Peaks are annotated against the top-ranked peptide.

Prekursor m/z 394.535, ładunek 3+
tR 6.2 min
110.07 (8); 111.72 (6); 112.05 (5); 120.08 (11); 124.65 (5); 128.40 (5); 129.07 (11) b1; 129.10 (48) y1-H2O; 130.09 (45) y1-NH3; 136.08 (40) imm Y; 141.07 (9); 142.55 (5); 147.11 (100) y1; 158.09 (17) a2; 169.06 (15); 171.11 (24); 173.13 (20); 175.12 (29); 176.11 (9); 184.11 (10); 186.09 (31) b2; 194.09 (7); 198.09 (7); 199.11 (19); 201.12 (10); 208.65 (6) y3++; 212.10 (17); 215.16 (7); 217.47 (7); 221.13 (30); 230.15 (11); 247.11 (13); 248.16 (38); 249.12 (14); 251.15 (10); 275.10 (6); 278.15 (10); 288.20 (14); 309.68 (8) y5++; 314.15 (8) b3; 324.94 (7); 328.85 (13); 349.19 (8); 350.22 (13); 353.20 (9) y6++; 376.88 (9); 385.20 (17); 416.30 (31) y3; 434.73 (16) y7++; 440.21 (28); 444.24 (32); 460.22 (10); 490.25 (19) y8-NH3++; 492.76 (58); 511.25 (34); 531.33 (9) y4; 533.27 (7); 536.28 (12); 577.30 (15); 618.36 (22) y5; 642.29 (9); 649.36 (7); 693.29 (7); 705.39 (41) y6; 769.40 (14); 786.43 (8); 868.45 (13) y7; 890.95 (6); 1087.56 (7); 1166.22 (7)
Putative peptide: [Carbamidomethyl]-AGQYSSDLRK - 85%
PTMs: carbamidomethylation on the N-terminus
Chemical formula: C49H80N16O18
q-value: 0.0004
Observed mass: 1180.583 Da
Order not shown by the fragments: L8-R9

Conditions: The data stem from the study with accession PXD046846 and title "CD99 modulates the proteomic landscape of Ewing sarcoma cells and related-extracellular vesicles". Taxonomy: Homo sapiens. The sample: strain: TC-71; material: extracellular vesicles from cell culture medium; health: Ewing sarcoma; medium: IMDM with 10% vesicle-depleted fetal bovine serum; time: 24 h conditioning; extract: RIPA lysate, tryptic digest. Digestion: trypsin. MS used: Q Exactive.